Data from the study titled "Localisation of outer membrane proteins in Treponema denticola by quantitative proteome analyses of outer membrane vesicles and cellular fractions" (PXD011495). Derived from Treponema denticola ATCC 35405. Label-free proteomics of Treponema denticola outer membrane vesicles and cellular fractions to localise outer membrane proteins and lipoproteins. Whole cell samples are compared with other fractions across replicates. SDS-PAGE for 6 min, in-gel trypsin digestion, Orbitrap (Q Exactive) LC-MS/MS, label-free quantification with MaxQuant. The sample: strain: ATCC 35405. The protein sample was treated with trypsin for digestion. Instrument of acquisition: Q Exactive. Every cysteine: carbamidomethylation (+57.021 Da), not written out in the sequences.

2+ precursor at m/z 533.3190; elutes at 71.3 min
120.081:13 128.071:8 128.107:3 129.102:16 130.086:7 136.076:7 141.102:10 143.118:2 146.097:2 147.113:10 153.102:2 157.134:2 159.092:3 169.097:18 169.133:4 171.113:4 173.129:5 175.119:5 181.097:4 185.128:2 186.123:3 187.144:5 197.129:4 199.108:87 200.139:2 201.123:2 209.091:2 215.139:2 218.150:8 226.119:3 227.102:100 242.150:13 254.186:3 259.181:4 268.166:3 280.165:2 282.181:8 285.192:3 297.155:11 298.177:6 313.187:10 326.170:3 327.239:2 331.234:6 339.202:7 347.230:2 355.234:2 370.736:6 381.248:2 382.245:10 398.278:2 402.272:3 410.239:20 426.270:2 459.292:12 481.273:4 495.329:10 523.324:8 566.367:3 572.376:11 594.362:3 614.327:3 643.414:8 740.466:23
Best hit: (+26.02)-EAVPAIGALAK 85%; something unlisted 15%
Modifications: an acetaldehyde adduct on the N-terminus
Calculated monoisotopic mass: 1064.6230 Da
Intensity explained: 79%
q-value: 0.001
Observed mass: 1064.623 Da
Interpreted peaks: y1 = 147.113; y2 = 218.150; y3 = 331.234; y4 = 402.272; y5 = 459.292; y6 = 572.376; y7 = 643.414; y8 = 740.466; y8++ = 370.736; b2 = 227.102; b3 = 326.170; y1-H2O = 129.102; y1-NH3 = 130.086; y2-H2O = 200.139; y2-NH3 = 201.123; b2-H2O = 209.091; a1 = 128.071; a2 = 199.108; a3 = 298.177; int. PA-CO = 141.102; int. AV-CO = 143.118; int. AI-CO = 157.134; int. PA = 169.097; int. VP-CO = 169.133; int. AV = 171.113; int. AI = 185.128; int. VP = 197.129; int. AIG = 242.150; int. AVP = 268.166; int. PAI = 282.181; int. AIGA = 313.187; int. AVPA = 339.202; int. IGAL = 355.234; int. VPAI = 381.248; int. PAIGA = 410.239; int. PAIGAL = 523.324